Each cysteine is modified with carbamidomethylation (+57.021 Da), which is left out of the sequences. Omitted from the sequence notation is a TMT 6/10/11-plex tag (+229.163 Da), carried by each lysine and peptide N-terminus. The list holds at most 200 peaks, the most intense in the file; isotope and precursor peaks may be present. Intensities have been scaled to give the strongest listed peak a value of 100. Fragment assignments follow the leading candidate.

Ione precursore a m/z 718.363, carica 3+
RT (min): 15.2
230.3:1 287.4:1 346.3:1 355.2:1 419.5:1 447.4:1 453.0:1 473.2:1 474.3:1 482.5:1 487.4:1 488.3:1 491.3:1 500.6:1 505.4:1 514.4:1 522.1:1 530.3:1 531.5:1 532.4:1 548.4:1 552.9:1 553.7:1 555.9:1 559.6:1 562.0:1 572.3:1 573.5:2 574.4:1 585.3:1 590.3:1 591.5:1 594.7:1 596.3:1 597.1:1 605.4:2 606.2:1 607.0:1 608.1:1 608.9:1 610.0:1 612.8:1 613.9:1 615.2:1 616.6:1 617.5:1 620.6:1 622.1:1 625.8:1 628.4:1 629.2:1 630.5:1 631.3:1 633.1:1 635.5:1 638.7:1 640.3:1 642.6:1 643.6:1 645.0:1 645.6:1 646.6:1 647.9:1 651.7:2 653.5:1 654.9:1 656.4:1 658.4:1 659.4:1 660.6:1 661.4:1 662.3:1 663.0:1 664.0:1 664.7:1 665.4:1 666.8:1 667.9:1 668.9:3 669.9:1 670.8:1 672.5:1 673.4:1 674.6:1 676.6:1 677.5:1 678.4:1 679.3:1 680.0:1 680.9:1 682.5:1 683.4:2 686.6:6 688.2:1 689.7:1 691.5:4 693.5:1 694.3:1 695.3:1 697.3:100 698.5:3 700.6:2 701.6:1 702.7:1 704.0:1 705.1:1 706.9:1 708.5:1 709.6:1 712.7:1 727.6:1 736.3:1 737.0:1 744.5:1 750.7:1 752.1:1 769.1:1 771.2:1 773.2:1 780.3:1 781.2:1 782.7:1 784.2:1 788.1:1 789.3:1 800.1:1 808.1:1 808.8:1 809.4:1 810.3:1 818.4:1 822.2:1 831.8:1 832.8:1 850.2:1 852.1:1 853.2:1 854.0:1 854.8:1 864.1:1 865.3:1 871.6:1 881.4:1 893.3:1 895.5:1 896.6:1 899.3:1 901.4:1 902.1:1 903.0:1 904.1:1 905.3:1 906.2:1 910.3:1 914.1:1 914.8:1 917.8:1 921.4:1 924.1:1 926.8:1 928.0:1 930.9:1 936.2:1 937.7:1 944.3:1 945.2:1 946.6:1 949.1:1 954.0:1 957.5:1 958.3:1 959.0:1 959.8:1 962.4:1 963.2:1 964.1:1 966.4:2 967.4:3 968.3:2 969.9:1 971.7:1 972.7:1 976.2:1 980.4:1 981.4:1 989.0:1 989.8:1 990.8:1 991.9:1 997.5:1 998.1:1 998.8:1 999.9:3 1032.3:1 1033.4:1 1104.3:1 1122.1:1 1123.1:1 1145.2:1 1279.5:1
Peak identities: 651.7 = y9 2+
Best match: GCM[Oxidation]EEKPQEVQTSR [toss-up, 60%]; else another sequence or form [toss-up, 40%]
Observed mass: 2152.067 Da

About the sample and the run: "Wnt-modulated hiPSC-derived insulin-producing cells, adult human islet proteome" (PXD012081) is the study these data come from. The sample derives from Homo sapiens. Sample conditions: run type: fraction series; material: hiPSC-derived pancreatic endocrine cells and adult pancreatic islets (mixed in TMT pool); extract: basic pH reversed-phase peptide fraction. Proteins were subjected to digestion with trypsin. Instrument: Orbitrap Fusion (fragmentation by CID). Fragment tolerance: 0.5 m/z.